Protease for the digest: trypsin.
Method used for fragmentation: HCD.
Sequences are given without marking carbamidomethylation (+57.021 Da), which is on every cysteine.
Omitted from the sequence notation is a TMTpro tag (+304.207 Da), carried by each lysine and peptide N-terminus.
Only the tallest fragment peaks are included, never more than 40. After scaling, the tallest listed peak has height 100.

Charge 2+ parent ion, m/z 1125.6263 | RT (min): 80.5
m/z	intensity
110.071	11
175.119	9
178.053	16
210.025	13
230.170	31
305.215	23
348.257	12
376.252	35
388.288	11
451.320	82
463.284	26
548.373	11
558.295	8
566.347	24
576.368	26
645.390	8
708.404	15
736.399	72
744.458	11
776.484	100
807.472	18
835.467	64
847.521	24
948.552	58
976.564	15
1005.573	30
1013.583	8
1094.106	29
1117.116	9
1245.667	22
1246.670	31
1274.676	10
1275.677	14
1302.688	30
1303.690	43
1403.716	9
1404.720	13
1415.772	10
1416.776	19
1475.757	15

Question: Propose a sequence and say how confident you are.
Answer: ASLCVLGPGDEAPLDK
Confidence in the match: 90%
Alternatives: none

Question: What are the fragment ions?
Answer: 305.215 intact tag; 348.257 a1; 376.252 b1; 451.320 y1; 463.284 b2; 548.373 a3; 566.347 y2; 576.368 b3; 708.404 a4; 736.399 b4; 776.484 y4; 807.472 a5; 835.467 b5; 847.521 y5; 948.552 b6; 976.564 y6; 1005.573 b7; 1117.116 prec-NH3^2; 1245.667 y9; 1246.670 y9 M+1; 1274.676 b10; 1275.677 b10 M+1; 1302.688 y10; 1303.690 y10 M+1; 1403.716 b11; 1404.720 b11 M+1; 1415.772 y11

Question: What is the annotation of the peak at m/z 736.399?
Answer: At m/z 736.399 the ion is b4, which denotes the first 4 residues (ASLC), charge 1+.

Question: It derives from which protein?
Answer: Dysferlin (Dysf, Q9ESD7, Mus musculus), residues 341 to 356.